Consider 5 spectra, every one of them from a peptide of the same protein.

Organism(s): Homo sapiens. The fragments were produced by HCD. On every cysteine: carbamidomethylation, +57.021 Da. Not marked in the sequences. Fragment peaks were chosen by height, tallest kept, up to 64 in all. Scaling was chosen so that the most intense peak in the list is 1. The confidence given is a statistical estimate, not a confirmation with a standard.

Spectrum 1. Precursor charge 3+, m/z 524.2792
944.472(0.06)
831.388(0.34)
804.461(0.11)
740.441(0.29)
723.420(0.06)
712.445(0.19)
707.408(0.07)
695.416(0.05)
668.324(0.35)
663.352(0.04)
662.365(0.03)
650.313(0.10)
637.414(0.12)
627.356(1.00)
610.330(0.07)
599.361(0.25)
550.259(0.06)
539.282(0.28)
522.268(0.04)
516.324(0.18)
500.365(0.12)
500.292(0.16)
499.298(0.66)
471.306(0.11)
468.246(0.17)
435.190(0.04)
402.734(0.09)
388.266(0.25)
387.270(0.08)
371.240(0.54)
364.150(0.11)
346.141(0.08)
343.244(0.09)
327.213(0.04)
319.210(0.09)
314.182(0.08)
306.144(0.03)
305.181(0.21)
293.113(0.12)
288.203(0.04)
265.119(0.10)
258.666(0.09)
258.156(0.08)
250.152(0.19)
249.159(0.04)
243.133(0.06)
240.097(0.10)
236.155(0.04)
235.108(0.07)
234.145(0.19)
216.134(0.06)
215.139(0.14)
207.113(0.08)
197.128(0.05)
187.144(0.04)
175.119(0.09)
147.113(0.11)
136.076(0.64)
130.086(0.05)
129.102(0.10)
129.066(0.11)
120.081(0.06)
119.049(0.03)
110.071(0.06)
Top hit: RTLQQLYEAYASK
Posterior probability: 99%
Ion assignments: b5+ 627.36; b4+ 499.30; Imm-Y 136.08; b3+ 371.24; y6+ 668.32; y7+ 831.39; b6+ 740.44; y5+ 539.28; a5+ 599.36; y3+ 305.18; b4++ 250.15; a6+ 712.45; y2+ 234.15; y4+ 468.25; int(TL) 215.14; int(YE) 293.11; int(YEA) 364.15; a4+ 471.31; y1+ 147.11; y1-H2O+ 129.10; y6-H2O+ 650.31; int(YE-CO) 265.12; a3+ 343.24; int(AY-CO) 207.11; int(YEA-H2O) 346.14; b2+ 258.16; b5++ 314.18; b5-NH3+ 610.33; int(AY) 235.11; y2-H2O+ 216.13; b6-NH3+ 723.42; y8+ 944.47; int(TL-H2O) 197.13; y1-NH3+ 130.09; int(TL-CO) 187.14; int(EAYA) 435.19; int(AYA) 306.14

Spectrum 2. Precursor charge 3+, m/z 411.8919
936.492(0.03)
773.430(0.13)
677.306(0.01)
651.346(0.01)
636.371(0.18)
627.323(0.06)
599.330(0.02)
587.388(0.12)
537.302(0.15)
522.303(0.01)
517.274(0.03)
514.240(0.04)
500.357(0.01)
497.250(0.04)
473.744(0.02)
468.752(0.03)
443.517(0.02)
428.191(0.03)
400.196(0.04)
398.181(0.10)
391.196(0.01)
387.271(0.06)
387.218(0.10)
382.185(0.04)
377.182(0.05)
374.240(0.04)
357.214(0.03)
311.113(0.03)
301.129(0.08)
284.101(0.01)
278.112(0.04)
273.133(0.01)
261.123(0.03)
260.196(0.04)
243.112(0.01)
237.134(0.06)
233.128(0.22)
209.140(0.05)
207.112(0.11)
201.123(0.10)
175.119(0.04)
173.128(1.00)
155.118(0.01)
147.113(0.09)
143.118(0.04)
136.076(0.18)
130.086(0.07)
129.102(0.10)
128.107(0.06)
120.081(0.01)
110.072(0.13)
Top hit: SLPYHVYNIK
Posterior probability: 99%
Ion assignments: a2+ 173.13; int(PY-CO) 233.13; Imm-Y 136.08; y5+ 636.37; y4+ 537.30; y6+ 773.43; Imm-H 110.07; b2+ 201.12; y1-H2O+ 129.10; y6++ 387.22; int(PYH) 398.18; y1+ 147.11; int(YH) 301.13; y1-NH3+ 130.09; int(HV) 237.13; int(HV-CO) 209.14; int(VYN) 377.18; y2+ 260.20; y3+ 374.24; int(YN) 278.11; int(YHV) 400.20; int(PYHV) 497.25; int(HVYN) 514.24; y7++ 468.75; y8++ 517.27; y7+ 936.49; int(PY) 261.12; y3-NH3+ 357.21; int(YH-CO) 273.13; int(YNI) 391.20

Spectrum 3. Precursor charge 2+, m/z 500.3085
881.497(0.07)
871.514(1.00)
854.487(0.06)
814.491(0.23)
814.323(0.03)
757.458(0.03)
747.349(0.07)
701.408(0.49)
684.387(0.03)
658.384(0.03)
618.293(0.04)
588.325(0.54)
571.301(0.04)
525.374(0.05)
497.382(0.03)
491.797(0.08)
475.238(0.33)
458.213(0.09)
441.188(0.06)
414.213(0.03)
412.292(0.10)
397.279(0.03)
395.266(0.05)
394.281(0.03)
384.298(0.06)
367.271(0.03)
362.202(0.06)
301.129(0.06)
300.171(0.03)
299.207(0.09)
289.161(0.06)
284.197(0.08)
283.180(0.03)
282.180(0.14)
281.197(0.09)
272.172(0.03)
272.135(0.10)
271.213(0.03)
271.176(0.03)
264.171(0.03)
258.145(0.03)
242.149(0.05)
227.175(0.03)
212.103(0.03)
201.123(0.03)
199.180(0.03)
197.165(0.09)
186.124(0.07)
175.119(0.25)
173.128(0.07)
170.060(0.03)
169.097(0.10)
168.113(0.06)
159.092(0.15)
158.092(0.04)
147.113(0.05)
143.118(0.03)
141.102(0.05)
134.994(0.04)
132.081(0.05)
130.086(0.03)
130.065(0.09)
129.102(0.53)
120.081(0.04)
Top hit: KGLLLWNR
Posterior probability: 99%
Ion assignments: y7+ 871.51; y4+ 588.33; y5+ 701.41; y3+ 475.24; y1+ 175.12; y6+ 814.49; Imm-W 159.09; b3-NH3+ 282.18; b2-NH3+ 169.10; y2-NH3+ 272.14; b4+ 412.29; b3-H2O+ 281.20; y3-NH3+ 458.21; b3+ 299.21; int(GLL) 284.20; parent-NH3++ 491.80; b2+ 186.12; a4+ 384.30; y2+ 289.16; int(WN) 301.13; y7-NH3+ 854.49; b2-H2O+ 168.11; b5+ 525.37; b4-NH3+ 395.27; y4-NH3+ 571.30; y1-NH3+ 158.09; a3+ 271.21; y5-NH3+ 684.39; int(LW) 300.17; b4-H2O+ 394.28; int(LL-CO) 199.18; int(GLLL) 397.28; a5+ 497.38; int(LL) 227.18; int(LWN) 414.21

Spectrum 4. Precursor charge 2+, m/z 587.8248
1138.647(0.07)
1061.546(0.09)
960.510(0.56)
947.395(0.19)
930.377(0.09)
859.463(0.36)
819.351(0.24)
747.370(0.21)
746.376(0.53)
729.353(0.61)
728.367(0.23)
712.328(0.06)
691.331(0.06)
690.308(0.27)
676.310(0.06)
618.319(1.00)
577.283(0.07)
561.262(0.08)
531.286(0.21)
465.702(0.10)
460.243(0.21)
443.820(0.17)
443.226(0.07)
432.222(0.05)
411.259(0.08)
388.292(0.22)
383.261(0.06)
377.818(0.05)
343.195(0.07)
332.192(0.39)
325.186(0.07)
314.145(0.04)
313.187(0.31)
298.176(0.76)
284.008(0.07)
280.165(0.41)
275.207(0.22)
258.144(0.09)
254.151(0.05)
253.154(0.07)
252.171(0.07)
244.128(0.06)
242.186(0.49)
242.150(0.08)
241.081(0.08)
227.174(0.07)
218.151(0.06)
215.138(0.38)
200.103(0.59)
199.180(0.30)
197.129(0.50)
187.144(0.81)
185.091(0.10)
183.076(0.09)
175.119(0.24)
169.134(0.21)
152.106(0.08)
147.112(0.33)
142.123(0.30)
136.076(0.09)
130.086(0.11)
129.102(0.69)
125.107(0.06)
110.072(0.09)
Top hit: LTTLQSAQGQK
Posterior probability: 99%
Ion assignments: y6+ 618.32; a2+ 187.14; b3-H2O+ 298.18; y1-H2O+ 129.10; y7-NH3+ 729.35; int(AQ) 200.10; y9+ 960.51; y7+ 746.38; b2-H2O+ 197.13; y3+ 332.19; b2+ 215.14; y8+ 859.46; y1+ 147.11; y7-H2O+ 728.37; y5+ 531.29; y1-NH3+ 130.09; y2-NH3+ 258.14; y10+ 1061.55; int(LQ) 242.15; b4-H2O+ 411.26; int(TLQ-H2O) 325.19; y4-NH3+ 443.23; int(TLQ) 343.20; int(QGQ) 314.15

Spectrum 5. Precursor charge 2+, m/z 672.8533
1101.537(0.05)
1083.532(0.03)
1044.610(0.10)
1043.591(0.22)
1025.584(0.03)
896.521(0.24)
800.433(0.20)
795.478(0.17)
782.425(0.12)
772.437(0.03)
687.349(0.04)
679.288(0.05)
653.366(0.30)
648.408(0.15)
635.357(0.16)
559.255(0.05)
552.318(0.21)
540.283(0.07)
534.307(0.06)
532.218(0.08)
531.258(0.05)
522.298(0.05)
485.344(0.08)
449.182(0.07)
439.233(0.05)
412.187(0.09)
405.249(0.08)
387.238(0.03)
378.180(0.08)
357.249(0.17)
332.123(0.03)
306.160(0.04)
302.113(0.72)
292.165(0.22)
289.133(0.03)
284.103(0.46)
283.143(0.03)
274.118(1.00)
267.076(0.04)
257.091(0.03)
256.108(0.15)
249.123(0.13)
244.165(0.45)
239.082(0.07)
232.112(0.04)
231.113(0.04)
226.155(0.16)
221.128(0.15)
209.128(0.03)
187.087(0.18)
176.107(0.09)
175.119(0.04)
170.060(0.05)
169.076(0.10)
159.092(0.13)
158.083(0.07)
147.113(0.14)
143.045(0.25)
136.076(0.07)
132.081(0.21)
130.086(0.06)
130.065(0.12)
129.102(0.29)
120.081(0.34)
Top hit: DWFTFYKLPK
Posterior probability: 99%
Ion assignments: a2+ 274.12; b2+ 302.11; b2-H2O+ 284.10; y2+ 244.17; Imm-F 120.08; y1-H2O+ 129.10; y7+ 896.52; int(YK) 292.17; y8+ 1043.59; int(FYKL) 552.32; y3+ 357.25; y6+ 795.48; y2-H2O+ 226.16; int(FT-CO) 221.13; y5+ 648.41; y1+ 147.11; int(FT) 249.12; Imm-W 159.09; int(TFY) 412.19; b4-H2O+ 532.22; y4+ 485.34; int(YKL) 405.25; b3+ 449.18; Imm-Y 136.08; int(TFYK) 540.28; y1-NH3+ 130.09; b8+ 1101.54; int(FTFY) 559.26; int(FYK) 439.23; b5-H2O+ 679.29; y8++ 522.30; int(FT-H2O) 231.11; y8-H2O+ 1025.58; b8-H2O+ 1083.53

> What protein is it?
Deoxyribonuclease-2-beta (DNASE2B, Q8WZ79).

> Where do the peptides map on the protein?
DWFTFYKLPK (41-50), RTLQQLYEAYASK (89-101), KGLLLWNR (128-135), LTTLQSAQGQK (226-236), SLPYHVYNIK (280-289).

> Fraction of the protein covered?
52 of 361 residues; coverage 14%.